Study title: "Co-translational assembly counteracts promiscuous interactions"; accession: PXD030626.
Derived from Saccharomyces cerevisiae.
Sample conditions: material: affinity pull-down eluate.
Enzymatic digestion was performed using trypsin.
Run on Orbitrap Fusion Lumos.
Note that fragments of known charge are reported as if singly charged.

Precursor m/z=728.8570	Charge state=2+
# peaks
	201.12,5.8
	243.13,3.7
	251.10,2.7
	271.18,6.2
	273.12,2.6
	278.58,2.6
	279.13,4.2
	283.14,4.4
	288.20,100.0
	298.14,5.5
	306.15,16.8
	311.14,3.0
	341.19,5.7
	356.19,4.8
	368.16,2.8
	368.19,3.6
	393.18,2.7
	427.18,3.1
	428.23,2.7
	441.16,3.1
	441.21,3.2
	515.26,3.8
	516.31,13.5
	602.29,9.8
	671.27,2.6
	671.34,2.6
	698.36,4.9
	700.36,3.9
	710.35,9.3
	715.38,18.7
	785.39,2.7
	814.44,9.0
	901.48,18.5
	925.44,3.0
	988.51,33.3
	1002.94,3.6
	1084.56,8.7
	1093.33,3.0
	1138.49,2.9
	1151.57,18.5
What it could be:
* TGFYSSVISSSHGK (confidence 0.99)
Modified residues: none
Formula: C64H97N17O22
Theoretical neutral mass: 1455.6994 Da
Cleavages seen: 9 of 13
Precursor neutral mass: 1455.699 Da
Order not shown by the fragments: T1-F3, H12-K14
Ions assigned:
| m/z | ion |
|---|---|
| 341.19 | y3 |
| 428.23 | y4 |
| 515.26 | y5 |
| 602.29 | y6 |
| 715.38 | y7 |
| 814.44 | y8 |
| 901.48 | y9 |
| 988.51 | y10 |
| 1151.57 | y11 |
| 306.15 | b3 |
| 698.36 | y7-NH3 |
| 368.16 | GFY internal |